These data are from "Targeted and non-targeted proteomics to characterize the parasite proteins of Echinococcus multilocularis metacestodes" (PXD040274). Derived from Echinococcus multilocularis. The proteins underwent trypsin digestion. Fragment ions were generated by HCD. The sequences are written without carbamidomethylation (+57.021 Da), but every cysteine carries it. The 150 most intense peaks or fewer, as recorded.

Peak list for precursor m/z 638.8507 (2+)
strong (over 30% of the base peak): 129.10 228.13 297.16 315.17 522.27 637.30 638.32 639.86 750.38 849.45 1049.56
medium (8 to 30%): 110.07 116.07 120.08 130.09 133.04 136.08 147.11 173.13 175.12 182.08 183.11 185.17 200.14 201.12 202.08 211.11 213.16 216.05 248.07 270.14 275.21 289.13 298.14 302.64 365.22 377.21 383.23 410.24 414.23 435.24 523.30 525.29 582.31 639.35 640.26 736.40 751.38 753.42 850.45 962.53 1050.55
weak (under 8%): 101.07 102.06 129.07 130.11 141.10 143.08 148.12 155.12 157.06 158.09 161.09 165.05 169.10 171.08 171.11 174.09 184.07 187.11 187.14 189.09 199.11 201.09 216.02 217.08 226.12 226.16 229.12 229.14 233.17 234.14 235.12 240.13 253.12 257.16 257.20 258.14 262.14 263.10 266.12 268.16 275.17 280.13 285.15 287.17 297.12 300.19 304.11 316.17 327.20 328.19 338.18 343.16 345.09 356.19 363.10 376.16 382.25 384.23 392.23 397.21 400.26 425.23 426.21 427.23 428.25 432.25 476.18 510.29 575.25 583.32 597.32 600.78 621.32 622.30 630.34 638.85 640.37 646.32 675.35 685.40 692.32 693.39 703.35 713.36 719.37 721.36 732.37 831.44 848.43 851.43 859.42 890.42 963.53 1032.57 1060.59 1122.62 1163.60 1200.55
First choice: LNSIVLDSCKK
Chance of being right: 0.99
Chemical formula: C54H97N15O18S | Monoisotopic mass: 1275.6857 Da | Matched intensity: 54% | Bond coverage: 9 of 10 | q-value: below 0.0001 | Taxon: Echinococcus multilocularis | Neutral mass: 1275.687 Da | Residues whose order the peaks leave open: L6-D7
Peaks accounted for: 129.10 [y1-H2O], 130.09 [y1-NH3], 130.11 [y1-H2O isotope], 133.04 [immonium C(cam)], 147.11 [y1], 148.12 [y1 isotope], 173.13 [internal SI-CO], 174.09 [internal NS-CO], 183.11 [internal SI-H2O], 184.07 [internal NS-H2O], 185.17 [internal IV-CO], 200.14 [a2], 201.12 [internal SI], 202.08 [internal NS], 211.11 [b2-NH3], 213.16 [internal IV], 228.13 [b2], 229.12 [internal LD], 229.14 [b2 isotope], 248.07 [internal SC], 257.20 [y2-H2O], 275.21 [y2], 287.17 [a3], 289.13 [internal CK], 297.16 [b3-H2O], 298.14 [b3-NH3], 300.19 [internal SIV], 315.17 [b3], 316.17 [b3 isotope], 345.09 [internal DSC-H2O], 363.10 [internal DSC], 376.16 [internal SCK], 400.26 [a4], 410.24 [b4-H2O], 414.23 [internal NSIV], 425.23 [y7 2+], 428.25 [b4], 435.24 [y3], 476.18 [internal LDSC], 510.29 [b5-NH3], 522.27 [y4], 525.29 [y9 2+], 582.31 [y10 2+], 630.34 [precursor-NH3 2+], 638.85 [precursor 2+], 732.37 [y6-H2O], 750.38 [y6], 751.38 [y6 isotope], 831.44 [y7-H2O], 849.45 [y7], 850.45 [y7 isotope], 962.53 [y8], 963.53 [y8 isotope], 1049.56 [y9], 1163.60 [y10]